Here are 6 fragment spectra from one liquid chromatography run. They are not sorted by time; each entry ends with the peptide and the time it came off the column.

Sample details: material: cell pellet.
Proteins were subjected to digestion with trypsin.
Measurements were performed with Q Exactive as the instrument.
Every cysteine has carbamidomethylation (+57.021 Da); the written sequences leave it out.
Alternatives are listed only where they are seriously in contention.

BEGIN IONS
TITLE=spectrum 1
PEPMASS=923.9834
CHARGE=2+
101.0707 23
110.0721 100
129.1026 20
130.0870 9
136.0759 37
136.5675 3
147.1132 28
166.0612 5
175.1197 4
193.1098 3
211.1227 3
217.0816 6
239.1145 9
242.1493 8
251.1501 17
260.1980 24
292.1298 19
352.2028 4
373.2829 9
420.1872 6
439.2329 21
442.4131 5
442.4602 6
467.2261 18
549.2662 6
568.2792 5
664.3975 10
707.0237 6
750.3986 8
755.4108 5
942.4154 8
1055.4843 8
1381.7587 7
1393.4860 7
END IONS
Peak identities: y(1) +K 147.1132, y(2) +I 260.1980, y(3) +I 373.2829, y(5) +YQ 664.3975, b(2) +TD 217.0816, b(4) +IH 467.2261, b(5) +T 568.2792, b(9) 942.4154, b(10) +L 1055.4843, y(1)-H2O 129.1026, y(1)-NH3 130.0870, y(13)-H2O++ 750.3986, a(4) 439.2329, internal HT 239.1145, internal LQ 242.1493, internal IH 251.1501, internal QY 292.1298, internal QYQ 420.1872, imm(Q) 101.0707, imm(H) 110.0721, imm(Y) 136.0759
Peptide candidates: {"TDIHTTESGLQYQIIK": "99%"}
Elution time: 45.1 minutes

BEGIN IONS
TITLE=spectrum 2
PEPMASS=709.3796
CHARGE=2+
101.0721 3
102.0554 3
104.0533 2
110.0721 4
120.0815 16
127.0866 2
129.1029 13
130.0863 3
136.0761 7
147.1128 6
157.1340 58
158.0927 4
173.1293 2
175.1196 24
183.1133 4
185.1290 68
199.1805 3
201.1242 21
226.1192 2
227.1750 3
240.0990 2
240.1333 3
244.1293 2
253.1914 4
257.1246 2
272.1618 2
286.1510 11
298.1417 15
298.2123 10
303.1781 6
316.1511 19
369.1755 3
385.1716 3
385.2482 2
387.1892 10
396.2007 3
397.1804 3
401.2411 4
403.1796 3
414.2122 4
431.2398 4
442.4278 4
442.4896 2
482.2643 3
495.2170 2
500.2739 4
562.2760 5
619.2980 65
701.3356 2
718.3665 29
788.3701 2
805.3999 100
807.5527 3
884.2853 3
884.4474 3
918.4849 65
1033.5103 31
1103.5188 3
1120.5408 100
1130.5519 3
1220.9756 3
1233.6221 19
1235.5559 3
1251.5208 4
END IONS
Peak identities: y(1) +R 175.1196, y(2) +Q 303.1781, y(3) +Q 431.2398, y(4) +M 562.2760, y(5) +G 619.2980, y(6) +V 718.3665, y(7) +S 805.3999, y(8) +I 918.4849, y(9) +D 1033.5103, y(10) +S 1120.5408, y(11) +I 1233.6221, b(2) +AL 185.1290, b(3) +I 298.2123, b(4) +S 385.2482, b(5) +D 500.2739, y(1)-NH3 158.0927, y(2)-NH3 286.1510, y(3)-NH3 414.2122, y(6)-NH3 701.3356, y(7)-NH3 788.3701, y(10)-NH3 1103.5188, b(5)-H2O 482.2643, a(2) 157.1340, internal IS-CO 173.1293, internal IS-H2O 183.1133, internal LI-CO 199.1805, internal IS 201.1242, internal SVG-H2O 226.1192, internal LI 227.1750, internal SVG 244.1293, internal QQ 257.1246, internal ISD-H2O 298.1417, internal ISD 316.1511, imm(Q) 101.0721, imm(M) 104.0533
Peptide candidates: {"ALISDISVGMQQR": "99%"}
Elution time: 52.4 minutes

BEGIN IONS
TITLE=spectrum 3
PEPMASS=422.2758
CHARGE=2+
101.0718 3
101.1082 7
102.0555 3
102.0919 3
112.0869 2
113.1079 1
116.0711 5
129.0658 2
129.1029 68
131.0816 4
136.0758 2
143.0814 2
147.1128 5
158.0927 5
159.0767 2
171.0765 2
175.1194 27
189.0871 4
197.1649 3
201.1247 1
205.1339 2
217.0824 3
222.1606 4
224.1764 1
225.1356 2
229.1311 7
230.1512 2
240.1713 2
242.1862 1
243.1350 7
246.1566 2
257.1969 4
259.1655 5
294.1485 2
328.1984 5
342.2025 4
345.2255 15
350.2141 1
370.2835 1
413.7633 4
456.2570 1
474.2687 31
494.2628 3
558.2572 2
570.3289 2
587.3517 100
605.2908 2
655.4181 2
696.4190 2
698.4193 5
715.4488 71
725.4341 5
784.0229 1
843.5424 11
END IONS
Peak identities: y(1) +R 175.1194, y(2) +A 246.1566, y(3) +V 345.2255, y(4) +E 474.2687, y(5) +I 587.3517, y(6) +K 715.4488, b(2) +KK 257.1969, b(3) +I 370.2835, y(1)-NH3 158.0927, y(2)-NH3 229.1311, y(3)-NH3 328.1984, y(4)-H2O 456.2570, y(5)-NH3 570.3289, y(6)-NH3 698.4193, b(2)-NH3 240.1713, a(1) 101.1082, parent-NH3++ 413.7633, parent 843.5424, internal KI 242.1862, internal IE 243.1350, internal IEV 342.2025, imm(E) 102.0555, imm(R-NH3) 112.0869
Peptide candidates: {"KKIEVAR": "99%"}
Elution time: 14.4 minutes

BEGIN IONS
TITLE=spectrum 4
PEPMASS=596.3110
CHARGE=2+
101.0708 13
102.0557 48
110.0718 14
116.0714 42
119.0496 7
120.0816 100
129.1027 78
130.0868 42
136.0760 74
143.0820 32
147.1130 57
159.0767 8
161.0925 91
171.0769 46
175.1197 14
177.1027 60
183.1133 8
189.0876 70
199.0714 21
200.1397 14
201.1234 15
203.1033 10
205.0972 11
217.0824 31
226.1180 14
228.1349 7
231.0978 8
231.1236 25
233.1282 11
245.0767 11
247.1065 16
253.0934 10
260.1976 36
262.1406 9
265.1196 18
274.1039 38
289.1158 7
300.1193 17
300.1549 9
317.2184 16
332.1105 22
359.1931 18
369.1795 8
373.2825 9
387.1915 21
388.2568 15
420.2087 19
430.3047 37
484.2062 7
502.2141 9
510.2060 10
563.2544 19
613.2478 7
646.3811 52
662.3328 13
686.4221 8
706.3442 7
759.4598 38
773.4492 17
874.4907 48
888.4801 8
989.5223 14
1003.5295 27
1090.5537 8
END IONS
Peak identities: y(1) +K 147.1130, y(2) +L 260.1976, y(3) +L 373.2825, y(4) +G 430.3047, y(6) +SE 646.3811, y(7) +L 759.4598, y(8) +D 874.4907, y(9) +E 1003.5295, y(10) +S 1090.5537, b(2) +TS 189.0876, y(1)-H2O 129.1027, y(1)-NH3 130.0868, b(2)-H2O 171.0769, b(3)-H2O 300.1193, a(2) 161.0925, internal SEG 274.1039, internal EGL 300.1549, internal SED 332.1105, internal LSEG 387.1915, imm(E) 102.0557
Peptide candidates: {"TSEDLSEGLLK": "99%"}
Elution time: 45.3 minutes

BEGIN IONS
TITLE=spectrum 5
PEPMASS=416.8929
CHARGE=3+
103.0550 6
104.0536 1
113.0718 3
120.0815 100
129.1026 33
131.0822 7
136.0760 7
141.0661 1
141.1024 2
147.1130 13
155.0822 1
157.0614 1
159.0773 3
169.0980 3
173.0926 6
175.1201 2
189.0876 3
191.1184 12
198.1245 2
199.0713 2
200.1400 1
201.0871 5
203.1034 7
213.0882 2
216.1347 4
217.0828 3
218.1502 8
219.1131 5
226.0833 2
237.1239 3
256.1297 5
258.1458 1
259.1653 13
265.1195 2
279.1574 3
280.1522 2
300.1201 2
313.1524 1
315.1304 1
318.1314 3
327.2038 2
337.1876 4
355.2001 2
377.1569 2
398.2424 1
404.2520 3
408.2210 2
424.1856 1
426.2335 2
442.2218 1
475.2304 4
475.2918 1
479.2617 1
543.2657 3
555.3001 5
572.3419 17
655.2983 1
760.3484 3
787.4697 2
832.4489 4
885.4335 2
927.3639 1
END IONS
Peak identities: y(1) +K 147.1130, y(2) +A 218.1502, y(4) +SV 404.2520, y(5) +A 475.2918, y(6) +P 572.3419, y(8) +SK 787.4697, b(2) +FA 219.1131, y(1)-H2O 129.1026, y(2)-H2O 200.1400, b(11)-NH3++ 543.2657, a(2) 191.1184, internal AS-CO 131.0822, internal AS-H2O 141.0661, internal PA-CO 141.1024, internal AS 159.0773, internal PA 169.0980, internal AE-CO 173.0926, internal SK-H2O 198.1245, internal AE 201.0871, internal SK 216.1347, internal PAS 256.1297, internal ASV 258.1458, internal AEN 315.1304, internal PASV 355.2001, internal PASVA 426.2335, imm(F) 120.0815
Peptide candidates: {"FAENSKPASVAK": "99%"}
Elution time: 19.3 minutes

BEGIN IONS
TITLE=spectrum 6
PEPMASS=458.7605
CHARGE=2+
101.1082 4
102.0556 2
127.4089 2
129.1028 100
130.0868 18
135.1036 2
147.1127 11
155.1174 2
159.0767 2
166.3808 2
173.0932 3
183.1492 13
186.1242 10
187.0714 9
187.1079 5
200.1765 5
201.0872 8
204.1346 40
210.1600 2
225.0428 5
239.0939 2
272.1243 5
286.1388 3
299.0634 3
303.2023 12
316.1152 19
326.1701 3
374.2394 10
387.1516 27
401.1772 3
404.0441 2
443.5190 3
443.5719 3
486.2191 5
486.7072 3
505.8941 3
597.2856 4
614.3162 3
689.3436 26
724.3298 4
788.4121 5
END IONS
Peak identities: y(1) +K 147.1127, y(2) +G 204.1346, y(3) +V 303.2023, y(4) +A 374.2394, y(7) +DAE 689.3436, y(8) +V 788.4121, b(6) 614.3162, y(1)-H2O 129.1028, y(1)-NH3 130.0868, y(2)-H2O 186.1242, y(2)-NH3 187.1079, b(2)-H2O 210.1600, b(3)-NH3 326.1701, b(6)-NH3 597.2856, a(1) 101.1082, a(2) 200.1765, internal AEA 272.1243, internal VDA 286.1388, internal DAE 316.1152, internal DAEA 387.1516, imm(E) 102.0556
Peptide candidates: {"KVDAEAVGK": "99%"}
Elution time: 15.6 minutes